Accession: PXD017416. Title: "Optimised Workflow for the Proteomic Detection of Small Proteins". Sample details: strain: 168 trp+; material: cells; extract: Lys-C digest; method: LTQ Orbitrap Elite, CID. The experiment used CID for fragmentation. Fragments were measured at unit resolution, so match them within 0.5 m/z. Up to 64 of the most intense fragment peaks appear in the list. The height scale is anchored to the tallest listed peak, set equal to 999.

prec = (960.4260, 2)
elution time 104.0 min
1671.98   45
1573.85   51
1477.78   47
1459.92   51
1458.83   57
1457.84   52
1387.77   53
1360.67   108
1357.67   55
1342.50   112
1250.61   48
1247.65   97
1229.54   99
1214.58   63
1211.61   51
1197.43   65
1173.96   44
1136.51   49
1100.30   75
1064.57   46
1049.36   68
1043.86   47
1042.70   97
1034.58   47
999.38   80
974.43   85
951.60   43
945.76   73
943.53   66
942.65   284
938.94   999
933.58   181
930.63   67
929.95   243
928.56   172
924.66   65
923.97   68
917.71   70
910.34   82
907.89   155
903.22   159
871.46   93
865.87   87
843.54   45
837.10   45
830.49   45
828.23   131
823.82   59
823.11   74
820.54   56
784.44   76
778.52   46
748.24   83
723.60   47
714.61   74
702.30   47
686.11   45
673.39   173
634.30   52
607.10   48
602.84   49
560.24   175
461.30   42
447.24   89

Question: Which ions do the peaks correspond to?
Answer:
  447.24 b4
  560.24 b5
  673.39 b6
  784.44 y8
  820.54 b7
  830.49 y17^2
  871.46 y9
  910.34 y18^2 or y10-H2O
  928.56 y10
  951.60 precursor-H2O^2
  974.43 b9-H2O
  999.38 y11
  1136.51 b11
  1229.54 y13-H2O
  1247.65 y13
  1250.61 b13
  1360.67 y14
  1477.78 b16-H2O

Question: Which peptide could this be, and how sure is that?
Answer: [Carbamyl]-GC[Carbamidomethyl]DAIIFTAGSGGSTGYDK
Match confidence: 0.90

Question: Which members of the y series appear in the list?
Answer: y8, y9, y10, y11, y13, y14 and y17.

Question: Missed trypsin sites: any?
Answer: It has none.

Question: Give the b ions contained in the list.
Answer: b4, b5, b6, b7, b11 and b13.

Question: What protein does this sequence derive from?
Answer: Uncharacterized sugar epimerase YhfK (yhfK, O07609), residues 66 to 84.